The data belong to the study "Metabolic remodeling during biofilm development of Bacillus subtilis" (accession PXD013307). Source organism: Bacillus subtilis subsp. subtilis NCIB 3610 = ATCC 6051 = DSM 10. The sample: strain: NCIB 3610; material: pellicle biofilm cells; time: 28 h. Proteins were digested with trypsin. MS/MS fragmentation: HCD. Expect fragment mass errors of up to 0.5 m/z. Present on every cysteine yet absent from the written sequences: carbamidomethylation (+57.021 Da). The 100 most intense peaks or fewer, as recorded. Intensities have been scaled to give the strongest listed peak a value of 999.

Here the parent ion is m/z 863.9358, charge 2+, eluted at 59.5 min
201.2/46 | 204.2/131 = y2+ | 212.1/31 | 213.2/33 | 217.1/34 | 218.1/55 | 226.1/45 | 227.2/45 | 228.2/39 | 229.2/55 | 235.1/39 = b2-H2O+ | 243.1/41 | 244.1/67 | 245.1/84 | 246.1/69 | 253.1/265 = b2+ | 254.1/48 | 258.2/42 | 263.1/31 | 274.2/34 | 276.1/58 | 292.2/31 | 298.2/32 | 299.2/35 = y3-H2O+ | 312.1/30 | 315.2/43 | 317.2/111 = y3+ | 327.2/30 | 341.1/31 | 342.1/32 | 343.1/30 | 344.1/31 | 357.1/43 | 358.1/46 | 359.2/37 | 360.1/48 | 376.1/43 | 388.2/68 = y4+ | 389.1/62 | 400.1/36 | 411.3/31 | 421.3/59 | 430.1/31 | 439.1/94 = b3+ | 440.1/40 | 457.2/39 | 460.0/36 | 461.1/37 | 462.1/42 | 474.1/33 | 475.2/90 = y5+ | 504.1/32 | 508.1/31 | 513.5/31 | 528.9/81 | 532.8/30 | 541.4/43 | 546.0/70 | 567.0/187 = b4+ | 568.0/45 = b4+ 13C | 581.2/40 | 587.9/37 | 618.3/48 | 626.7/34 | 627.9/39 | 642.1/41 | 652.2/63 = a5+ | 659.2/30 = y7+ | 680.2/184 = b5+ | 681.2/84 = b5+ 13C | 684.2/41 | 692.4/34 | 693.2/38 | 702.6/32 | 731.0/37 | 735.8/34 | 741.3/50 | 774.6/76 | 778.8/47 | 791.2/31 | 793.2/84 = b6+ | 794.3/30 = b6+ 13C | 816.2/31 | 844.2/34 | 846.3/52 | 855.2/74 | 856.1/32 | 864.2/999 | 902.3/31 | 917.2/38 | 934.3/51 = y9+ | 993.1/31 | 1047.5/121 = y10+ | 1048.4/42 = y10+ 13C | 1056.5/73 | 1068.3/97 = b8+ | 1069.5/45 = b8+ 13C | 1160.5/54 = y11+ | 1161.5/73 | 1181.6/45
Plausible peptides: {"HDWQIICDLASALGK": 0.99}
Elemental formula: C76H119N21O23S; Calculated mass: 1725.8508 Da; Bond coverage: 10 of 14; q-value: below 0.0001; Protein match: Assimilatory nitrate reductase catalytic subunit (nasC, P42434); Precursor neutral mass: 1725.857 Da